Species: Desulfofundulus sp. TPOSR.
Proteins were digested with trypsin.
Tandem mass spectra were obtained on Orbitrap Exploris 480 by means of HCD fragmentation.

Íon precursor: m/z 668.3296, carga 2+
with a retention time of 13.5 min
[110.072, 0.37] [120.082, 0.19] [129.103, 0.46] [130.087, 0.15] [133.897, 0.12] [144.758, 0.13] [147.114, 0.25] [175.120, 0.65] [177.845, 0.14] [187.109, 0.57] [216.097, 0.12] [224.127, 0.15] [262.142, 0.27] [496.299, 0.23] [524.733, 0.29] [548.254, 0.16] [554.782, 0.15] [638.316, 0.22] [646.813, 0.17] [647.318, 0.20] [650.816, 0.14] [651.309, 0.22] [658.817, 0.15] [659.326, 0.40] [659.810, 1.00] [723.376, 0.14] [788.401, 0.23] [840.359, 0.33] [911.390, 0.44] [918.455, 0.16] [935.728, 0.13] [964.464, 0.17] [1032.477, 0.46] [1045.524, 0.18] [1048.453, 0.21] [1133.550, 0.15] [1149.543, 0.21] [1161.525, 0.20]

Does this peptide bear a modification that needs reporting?
The answer is no.

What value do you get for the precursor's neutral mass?
Using (m/z − 1.00728) × 2, the mass is 1334.645 Da.

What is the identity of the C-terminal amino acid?
R (arginine).

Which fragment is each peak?
110.072 (Imm-H), 120.082 (Imm-F), 175.120 (y1), 496.299 (y4), 524.733 (b8(2+)), 548.254 (b4), 659.326 (parent-H2O(2+)), 659.810 (parent-NH3(2+)), 788.401 (y6), 840.359 (b6), 911.390 (b7), 1032.477 (y8), 1048.453 (b8), 1161.525 (b9)

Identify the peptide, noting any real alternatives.
FRDEYEAHIR 99%

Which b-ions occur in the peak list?
b4, b6, b7, b8 and b9.

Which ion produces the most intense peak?
The ion parent-NH3(2+) gives the peak at m/z 659.810; it corresponds to the whole peptide after loss of ammonia.